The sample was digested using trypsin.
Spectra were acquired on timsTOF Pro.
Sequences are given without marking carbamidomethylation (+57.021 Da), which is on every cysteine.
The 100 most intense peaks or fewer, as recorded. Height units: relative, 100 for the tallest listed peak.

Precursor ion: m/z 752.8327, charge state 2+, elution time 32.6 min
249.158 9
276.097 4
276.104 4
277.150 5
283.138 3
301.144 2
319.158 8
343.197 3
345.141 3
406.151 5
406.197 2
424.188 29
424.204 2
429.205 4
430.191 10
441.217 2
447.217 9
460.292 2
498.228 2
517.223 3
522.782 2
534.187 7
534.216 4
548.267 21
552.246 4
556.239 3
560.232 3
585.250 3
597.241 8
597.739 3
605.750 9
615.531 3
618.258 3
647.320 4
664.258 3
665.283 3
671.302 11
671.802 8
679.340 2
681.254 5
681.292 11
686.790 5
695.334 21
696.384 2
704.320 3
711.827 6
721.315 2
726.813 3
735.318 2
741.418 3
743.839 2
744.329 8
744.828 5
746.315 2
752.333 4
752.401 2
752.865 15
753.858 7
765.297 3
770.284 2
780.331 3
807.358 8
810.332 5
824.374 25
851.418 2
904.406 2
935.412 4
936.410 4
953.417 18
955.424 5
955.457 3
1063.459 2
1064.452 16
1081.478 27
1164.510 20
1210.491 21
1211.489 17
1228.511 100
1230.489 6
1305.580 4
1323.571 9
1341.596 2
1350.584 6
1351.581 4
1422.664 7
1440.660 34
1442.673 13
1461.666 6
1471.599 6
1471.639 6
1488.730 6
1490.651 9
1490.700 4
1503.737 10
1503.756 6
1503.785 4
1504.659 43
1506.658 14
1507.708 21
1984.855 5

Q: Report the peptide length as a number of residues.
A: 12 residues long.

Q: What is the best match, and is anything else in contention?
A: YLM[Oxidation]QEEFTQDGK 99%

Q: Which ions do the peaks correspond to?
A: 1228.51 y10, 1504.66 precursor, 424.19 b3, 1081.48 y9, 824.37 y7, 548.27 y5, 1210.49 y10-H2O, 695.33 y6, 1164.51 y10-CH4SO, 953.42 y8, 1211.49 y10-H2O isotope, 1064.45 y9-NH3, 671.30 y11 2+, 681.29 b5, 430.19 y4-NH3, 249.16 a2, 447.22 y4, 1323.57 y11-H2O, 605.75 y10-H2O 2+, 319.16 y3, 744.33 precursor-NH3 2+, 807.36 y7-NH3, 671.80 y11 2+ isotope, 534.19 internal-M[Oxidation]QEE, 744.83 precursor-NH3 2+ isotope, 277.15 b2, 810.33 b6, 552.25 b4, 429.21 y4-H2O, 936.41 y8-H2O isotope, 935.41 y8-H2O, 534.22 internal-QEEF, 345.14 internal-TQD, 664.26 b5-NH3, 1063.46 y9-H2O, 1341.60 y11

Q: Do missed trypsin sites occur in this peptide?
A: The peptide contains none.

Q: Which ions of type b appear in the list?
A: b2, b3, b4, b5 and b6.

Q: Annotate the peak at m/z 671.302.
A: The signal at m/z 671.302 corresponds to y11 2+, namely the last 11 residues (LMQEEFTQDGK), charge 2+.

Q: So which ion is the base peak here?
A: m/z 1228.511: y10, the last 10 residues (MQEEFTQDGK), charge 1+.